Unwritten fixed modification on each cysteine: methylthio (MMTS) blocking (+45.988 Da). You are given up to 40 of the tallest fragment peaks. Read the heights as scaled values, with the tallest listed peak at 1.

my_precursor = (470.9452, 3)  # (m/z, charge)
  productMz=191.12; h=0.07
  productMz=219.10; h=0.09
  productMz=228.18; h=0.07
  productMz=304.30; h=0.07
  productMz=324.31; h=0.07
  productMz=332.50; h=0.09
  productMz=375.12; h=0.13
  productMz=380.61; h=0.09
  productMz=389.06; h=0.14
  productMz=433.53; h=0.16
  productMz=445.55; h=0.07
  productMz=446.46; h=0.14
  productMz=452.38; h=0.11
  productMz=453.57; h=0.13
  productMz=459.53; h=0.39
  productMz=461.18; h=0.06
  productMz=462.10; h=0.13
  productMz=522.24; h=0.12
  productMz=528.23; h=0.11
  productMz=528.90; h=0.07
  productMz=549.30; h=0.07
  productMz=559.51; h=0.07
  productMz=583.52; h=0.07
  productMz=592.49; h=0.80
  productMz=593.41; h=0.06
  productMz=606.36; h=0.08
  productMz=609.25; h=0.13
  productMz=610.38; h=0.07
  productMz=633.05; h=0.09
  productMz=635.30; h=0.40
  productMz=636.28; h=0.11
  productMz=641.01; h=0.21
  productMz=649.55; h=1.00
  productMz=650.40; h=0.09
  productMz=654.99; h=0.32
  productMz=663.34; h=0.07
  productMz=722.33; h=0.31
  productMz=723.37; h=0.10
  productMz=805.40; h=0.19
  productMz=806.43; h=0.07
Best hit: LNKLHGIINNFK [near certain]
PTMs: none | Formula: C65H107N19O16 | Monoisotopic mass: 1409.8143 Da | Intensity explained: 59% | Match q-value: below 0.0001 | Protein: Oligomycin sensitivity conferral protein (BEMITA_LOCUS4477, A0A9P0A8A5) | Protein positions: 114-125 | Organism: Bemisia tabaci | Measured neutral mass: 1409.814 Da | Stretches of unproven order: L4-H5
Identified fragments: 522.24 y4, 635.30 y5 +I, 375.12 y6++ +I, 805.40 y7 +G, 528.23 y9++ +LH, 592.49 y10++ +K, 649.55 y11++ +N, 433.53 y11+++, 228.18 b2 +LN, 606.36 b5 +KLH, 663.34 b6 +G, 332.50 b6++, 389.06 b7++ +I, 445.55 b8++ +I, 559.51 b10++ +NN, 633.05 b11++ +F, 452.38 b4-NH3, 636.28 y5 isotope, 806.43 y7 isotope

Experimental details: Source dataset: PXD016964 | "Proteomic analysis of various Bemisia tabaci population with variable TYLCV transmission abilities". The sample was taken from Bemisia tabaci. Experimental condition: material: whole adult insects; medium: cotton seedlings. The proteins underwent trypsin digestion. Analysis was carried out on LTQ Orbitrap Velos. Fragment m/z values are accurate only to about 0.5.